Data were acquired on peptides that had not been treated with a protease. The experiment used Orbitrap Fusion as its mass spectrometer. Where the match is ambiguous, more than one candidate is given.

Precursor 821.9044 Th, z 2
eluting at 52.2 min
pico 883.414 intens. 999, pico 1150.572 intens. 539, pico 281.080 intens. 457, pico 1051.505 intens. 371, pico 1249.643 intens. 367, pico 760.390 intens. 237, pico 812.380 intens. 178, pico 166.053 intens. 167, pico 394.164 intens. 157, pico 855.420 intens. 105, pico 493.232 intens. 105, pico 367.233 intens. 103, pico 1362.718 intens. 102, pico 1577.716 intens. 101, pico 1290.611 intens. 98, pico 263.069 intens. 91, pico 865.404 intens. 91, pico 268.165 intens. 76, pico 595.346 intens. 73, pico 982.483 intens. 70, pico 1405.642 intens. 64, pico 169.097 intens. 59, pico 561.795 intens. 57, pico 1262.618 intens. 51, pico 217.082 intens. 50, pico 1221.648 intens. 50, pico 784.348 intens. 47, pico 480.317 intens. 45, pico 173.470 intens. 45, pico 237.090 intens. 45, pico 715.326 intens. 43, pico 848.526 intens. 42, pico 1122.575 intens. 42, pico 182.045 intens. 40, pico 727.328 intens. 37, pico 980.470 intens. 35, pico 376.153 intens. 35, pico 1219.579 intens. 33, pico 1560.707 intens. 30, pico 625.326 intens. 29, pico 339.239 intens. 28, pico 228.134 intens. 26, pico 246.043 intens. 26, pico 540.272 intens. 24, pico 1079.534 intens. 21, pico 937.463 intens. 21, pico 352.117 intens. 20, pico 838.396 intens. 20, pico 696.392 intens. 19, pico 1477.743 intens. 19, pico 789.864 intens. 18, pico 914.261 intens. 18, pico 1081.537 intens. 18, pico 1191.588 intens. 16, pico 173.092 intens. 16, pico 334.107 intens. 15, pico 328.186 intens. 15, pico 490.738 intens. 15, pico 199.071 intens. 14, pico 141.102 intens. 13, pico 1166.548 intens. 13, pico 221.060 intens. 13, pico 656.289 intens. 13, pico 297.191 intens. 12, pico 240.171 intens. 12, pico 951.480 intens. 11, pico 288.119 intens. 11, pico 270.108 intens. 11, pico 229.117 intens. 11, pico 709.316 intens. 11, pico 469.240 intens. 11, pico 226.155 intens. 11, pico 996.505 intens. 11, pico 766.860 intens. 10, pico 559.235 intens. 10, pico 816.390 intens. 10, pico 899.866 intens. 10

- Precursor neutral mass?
  M = (m/z − 1.00728) × 2 = 1641.794 Da.

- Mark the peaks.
  141.102: a(2) | 166.053: y(1) | 169.097: b(2) | 217.082: y(2)-64 | 226.155: int PK | 229.117: int ID | 263.069: y(2)-18 | 268.165: int VPA | 281.080: y(2) | 297.191: b(3) | 328.186: int VID | 367.233: int VPAV | 376.153: y(3)-18 | 394.164: y(3) | 469.240: b(5) | 480.317: int PAVVI | 490.738: b(10)^2 | 493.232: y(4) | 595.346: int PAVVID | 625.326: b(13)^2 | 656.289: int PKGDEE | 696.392: y(7)-64 | 709.316: b(7)-18 | 727.328: b(7) | 760.390: y(7) | 784.348: b(8) | 855.420: a(9) | 865.404: b(9)-18 | 883.414: b(9) | 980.470: b(10) | 1051.505: b(11) | 1122.575: a(12) | 1150.572: b(12) | 1221.648: a(13) | 1249.643: b(13) | 1362.718: b(14) | 1477.743: b(15)

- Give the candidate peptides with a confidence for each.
  APKGDEEGVPAVVIDM[+15.9949]
Conf.: secure
Not ruled out: -